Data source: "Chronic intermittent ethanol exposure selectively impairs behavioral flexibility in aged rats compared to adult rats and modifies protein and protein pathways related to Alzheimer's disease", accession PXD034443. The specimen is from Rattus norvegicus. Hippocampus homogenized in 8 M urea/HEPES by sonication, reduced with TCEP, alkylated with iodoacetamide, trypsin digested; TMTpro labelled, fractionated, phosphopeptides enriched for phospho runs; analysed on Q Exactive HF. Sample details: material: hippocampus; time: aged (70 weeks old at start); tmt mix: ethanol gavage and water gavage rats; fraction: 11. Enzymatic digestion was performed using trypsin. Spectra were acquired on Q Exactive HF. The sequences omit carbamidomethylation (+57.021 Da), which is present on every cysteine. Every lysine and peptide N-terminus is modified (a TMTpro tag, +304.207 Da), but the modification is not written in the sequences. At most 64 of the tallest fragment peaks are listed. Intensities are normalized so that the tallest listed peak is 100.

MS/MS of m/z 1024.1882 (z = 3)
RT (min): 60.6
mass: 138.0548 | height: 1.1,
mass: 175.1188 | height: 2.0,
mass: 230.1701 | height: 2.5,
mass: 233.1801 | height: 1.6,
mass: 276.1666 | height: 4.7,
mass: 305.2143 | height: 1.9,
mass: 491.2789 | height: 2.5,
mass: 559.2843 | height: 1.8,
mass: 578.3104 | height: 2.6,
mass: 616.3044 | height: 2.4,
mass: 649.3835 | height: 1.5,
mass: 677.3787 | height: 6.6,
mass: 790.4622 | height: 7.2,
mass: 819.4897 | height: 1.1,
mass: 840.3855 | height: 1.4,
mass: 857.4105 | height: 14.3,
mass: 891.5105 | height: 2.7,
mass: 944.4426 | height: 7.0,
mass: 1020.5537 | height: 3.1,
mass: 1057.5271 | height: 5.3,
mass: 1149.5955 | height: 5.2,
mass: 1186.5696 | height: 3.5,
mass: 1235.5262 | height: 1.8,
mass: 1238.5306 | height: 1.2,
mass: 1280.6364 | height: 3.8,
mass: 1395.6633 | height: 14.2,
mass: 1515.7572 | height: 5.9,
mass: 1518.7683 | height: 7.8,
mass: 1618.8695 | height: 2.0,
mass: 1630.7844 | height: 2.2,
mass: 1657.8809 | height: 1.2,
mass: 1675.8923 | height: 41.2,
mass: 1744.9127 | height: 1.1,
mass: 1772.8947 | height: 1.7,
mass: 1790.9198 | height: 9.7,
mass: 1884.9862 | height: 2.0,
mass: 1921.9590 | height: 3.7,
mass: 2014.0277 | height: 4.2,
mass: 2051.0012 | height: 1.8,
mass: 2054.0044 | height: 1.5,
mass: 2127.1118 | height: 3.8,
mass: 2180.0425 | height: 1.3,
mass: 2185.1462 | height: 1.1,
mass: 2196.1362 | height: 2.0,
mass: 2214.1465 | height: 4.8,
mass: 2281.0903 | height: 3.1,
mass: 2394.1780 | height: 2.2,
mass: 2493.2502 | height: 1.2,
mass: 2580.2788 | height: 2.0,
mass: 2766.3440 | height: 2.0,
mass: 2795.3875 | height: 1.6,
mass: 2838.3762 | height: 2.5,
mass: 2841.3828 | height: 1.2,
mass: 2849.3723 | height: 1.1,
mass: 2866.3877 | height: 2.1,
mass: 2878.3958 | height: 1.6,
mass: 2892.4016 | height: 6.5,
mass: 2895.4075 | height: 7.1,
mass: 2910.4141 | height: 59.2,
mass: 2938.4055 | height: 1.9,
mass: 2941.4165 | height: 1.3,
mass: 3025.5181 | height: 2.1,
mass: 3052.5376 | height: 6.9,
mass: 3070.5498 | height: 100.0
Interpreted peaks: 3070.5498 is prec | 1675.8923 is y14 | 857.4105 is y9 | 1395.6633 is b10 | 1790.9198 is y15 | 790.4622 is b5 | 944.4426 is y10 | 677.3787 is b4 | 1057.5271 is y11 | 1149.5955 is b8 | 2214.1465 is b15 | 276.1666 is y2 | 2014.0277 is b13 | 1280.6364 is b9 | 2127.1118 is b14 | 1921.9590 is y16 | 1186.5696 is y12 | 1020.5537 is b7 | 2281.0903 is y19 | 891.5105 is b6 | 578.3104 is b3 | 491.2789 is b2 | 616.3044 is y6 | 2394.1780 is y20 | 175.1188 is y1 | 1618.8695 is y13 | 1884.9862 is b12 | 2196.1362 is b15-H2O | 2580.2788 is y22 | 305.2143 is cleaved tag | 2051.0012 is y17 | 559.2843 is y5 | 1772.8947 is y15-H2O | 2795.3875 is b22 | 649.3835 is a4 | 840.3855 is y9-NH3 | 2180.0425 is y18 | 2493.2502 is y21 | 1657.8809 is y14-H2O
Putative peptide: GESVITEEMN[Deamidated]GKELSPGSGPGETR, 99%
Monoisotopic mass: 3069.5422 Da | Share of listed intensity explained: 69% | Protein: Erythrocyte membrane protein band 4.1-like 2 (Epb41l2, A0A0G2K162) | Location: 745-768 | Protein's organism: Rattus norvegicus | Neutral mass: 3069.543 Da